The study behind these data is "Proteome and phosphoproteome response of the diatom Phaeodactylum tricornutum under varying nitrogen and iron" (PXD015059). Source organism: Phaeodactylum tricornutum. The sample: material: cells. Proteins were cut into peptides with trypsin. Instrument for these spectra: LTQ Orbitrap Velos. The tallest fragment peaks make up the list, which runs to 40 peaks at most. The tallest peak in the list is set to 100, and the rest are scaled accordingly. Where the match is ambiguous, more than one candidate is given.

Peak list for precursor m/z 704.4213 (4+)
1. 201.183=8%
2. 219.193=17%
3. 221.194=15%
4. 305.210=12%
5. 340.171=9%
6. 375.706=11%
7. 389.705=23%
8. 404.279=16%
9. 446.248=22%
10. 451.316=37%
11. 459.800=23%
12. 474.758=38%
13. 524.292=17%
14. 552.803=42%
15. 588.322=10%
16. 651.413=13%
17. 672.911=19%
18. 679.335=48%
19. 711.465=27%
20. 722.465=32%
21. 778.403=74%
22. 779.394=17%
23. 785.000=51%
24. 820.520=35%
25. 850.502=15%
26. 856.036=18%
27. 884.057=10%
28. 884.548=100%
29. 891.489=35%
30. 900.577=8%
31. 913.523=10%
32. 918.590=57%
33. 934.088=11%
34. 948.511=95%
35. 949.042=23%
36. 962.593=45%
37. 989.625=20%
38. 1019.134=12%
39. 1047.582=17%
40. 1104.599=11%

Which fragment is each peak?
y1 at 451.32, y4 at 722.47, y6 at 918.59, y6^2+ at 459.80, y7 at 989.63, y8^2+ at 711.47, y9^2+ at 785.00, y10^2+ at 820.52, y11^2+ at 856.04, y12^2+ at 884.55, y13^2+ at 934.09, y14^2+ at 962.59, y15^2+ at 1019.13, b1 at 404.28, b3 at 679.34, b4 at 778.40, b5 at 891.49, b6 at 948.51, b7 at 1047.58, b8 at 1104.60, b12^2+ at 913.52, b13^2+ at 949.04, y6-H2O at 900.58, int. AFK[+304.2054] at 651.41, cleaved tag at 305.21

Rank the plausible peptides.
  [+304.2054]-VC[+57.0215]DVLGVGAAFK[+304.2054]APVGTIK[+304.2054] (0.99)

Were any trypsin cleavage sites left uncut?
No cut occurred after K12, so the count is 1.

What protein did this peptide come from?
Uncharacterized protein (PHATRDRAFT_50236, B7GDE6), residues 201 to 219.